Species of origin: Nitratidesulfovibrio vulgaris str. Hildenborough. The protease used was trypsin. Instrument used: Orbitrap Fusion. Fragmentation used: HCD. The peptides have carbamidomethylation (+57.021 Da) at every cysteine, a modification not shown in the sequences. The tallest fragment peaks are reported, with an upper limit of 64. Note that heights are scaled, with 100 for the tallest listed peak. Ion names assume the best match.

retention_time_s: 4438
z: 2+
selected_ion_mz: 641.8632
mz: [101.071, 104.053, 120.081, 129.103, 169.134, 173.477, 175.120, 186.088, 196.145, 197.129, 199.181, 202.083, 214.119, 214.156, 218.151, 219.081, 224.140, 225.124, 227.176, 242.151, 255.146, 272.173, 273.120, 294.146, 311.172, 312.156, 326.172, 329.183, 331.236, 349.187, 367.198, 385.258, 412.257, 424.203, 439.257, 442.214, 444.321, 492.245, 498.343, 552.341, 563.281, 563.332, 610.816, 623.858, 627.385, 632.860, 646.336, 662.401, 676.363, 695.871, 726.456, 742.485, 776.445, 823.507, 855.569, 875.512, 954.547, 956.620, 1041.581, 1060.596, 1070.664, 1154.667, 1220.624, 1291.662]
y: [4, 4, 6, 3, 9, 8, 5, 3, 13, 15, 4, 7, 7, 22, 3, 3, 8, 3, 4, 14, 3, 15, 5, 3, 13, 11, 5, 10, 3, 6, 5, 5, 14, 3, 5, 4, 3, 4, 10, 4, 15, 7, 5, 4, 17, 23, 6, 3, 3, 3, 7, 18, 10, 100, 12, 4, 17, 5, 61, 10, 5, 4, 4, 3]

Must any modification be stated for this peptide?
No, nothing to report.

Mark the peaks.
175.120 is y1, 272.173 is y2, 385.258 is y3, 498.343 is y4, 627.385 is y5, 726.456 is y6, 823.507 is y7, 412.257 is y7++, 954.547 is y8, 1041.581 is y9, 1154.667 is y10, 242.151 is b2, 329.183 is b3, 255.146 is y2-NH3, 224.140 is b2-H2O, 225.124 is b2-NH3, 311.172 is b3-H2O, 312.156 is b3-NH3, 442.214 is b4-H2O, 101.071 is a1, 214.156 is a2, 632.860 is prec-H2O++, 169.134 is int PV-CO, 197.129 is int PV, 199.181 is int II-CO, 219.081 is int SM, 227.176 is int II, 326.172 is int PVE, 439.257 is int PVEI, 552.341 is int PVEII, 104.053 is immonium M

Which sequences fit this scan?
QLSMPVEIIPR
Posterior probability: 99%
Likely co-fragmented peptide: SNAM(+15.99)LVACGGAVNVYKPR (3+, m/z 641.66): 202.083 is b2, 273.120 is b3, 563.332 is y4, 662.401 is y5, 776.445 is y6, 875.512 is y7, 1060.596 is y10, 1220.624 is y11, 1291.662 is y12